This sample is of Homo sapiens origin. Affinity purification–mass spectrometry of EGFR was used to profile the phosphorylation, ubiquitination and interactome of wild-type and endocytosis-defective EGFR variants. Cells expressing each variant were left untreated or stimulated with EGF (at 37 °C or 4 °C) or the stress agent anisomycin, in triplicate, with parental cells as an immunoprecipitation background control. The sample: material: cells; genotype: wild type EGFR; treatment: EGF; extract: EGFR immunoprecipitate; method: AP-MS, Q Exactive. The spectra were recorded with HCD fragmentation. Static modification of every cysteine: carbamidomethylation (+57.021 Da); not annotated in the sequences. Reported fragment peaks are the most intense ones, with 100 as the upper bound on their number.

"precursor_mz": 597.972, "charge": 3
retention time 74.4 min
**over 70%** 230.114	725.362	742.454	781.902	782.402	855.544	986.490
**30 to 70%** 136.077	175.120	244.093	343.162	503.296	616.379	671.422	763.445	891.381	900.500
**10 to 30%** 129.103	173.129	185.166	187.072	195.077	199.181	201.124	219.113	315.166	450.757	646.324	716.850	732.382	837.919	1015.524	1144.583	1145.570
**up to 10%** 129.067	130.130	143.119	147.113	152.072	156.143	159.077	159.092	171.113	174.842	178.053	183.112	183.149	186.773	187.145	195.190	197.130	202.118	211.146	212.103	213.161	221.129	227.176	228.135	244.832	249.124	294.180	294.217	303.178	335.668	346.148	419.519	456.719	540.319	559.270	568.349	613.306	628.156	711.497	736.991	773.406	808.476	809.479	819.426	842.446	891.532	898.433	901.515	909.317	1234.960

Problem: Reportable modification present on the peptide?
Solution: None to report.

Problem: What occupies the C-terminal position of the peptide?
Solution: Arginine (R)

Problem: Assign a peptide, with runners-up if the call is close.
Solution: TQLGTFEDHFLSLQR - very strong

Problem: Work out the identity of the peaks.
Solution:
  175.120 y1
  202.118 a2
  212.103 b2-H2O
  230.114 b2
  303.178 y2
  450.757 y7^2+
  503.296 y4
  616.379 y5
  646.324 y10^2+
  716.850 y12-NH3^2+
  725.362 y12^2+
  763.445 y6
  781.902 y13^2+
  782.402 y13^2+ isotope
  900.500 y7
  1015.524 y8
  1144.583 y9